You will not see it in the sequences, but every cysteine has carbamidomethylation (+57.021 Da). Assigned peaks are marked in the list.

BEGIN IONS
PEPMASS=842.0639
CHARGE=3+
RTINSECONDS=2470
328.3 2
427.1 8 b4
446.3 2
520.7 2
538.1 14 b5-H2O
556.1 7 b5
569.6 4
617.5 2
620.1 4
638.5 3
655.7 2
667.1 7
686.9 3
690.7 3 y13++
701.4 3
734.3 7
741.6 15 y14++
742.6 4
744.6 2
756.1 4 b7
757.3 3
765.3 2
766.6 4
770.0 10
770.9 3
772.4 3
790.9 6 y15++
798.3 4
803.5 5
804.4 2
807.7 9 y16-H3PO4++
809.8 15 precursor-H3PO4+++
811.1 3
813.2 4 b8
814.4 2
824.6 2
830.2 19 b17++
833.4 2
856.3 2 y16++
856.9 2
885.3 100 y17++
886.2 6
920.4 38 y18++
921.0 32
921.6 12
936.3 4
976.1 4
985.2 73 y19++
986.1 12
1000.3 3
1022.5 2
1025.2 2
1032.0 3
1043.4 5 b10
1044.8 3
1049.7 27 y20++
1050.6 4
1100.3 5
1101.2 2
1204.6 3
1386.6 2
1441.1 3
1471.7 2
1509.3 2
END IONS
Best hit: [Gln->pyro-Glu]-QVDTEEAGMVTAATASNVKAS[Phospho]PKR, highly likely, 90%
PTMs: cyclisation to pyroglutamate on the N-terminus and phosphorylation on S21
Formula: C101H171N30O41PS
Matched intensity: 64%
Bond coverage: 9 of 23
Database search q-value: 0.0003
Source protein: PC4 and SFRS1-interacting protein (Psip1, Q99JF8)
Residues: 156-179
Stretches of unproven order: Q1-T4, A12-N17, V18-R24

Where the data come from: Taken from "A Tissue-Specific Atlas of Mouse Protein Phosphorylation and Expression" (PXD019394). Species: Mus musculus. Sample details: run type: fraction series; material: testis; extract: phosphopeptides, SCX-IMAC enrichment; fraction: 7. Peptides were produced with trypsin as the protease. Instrument: LTQ Orbitrap; fragmentation: CID. Fragment m/z values are accurate only to about 0.5.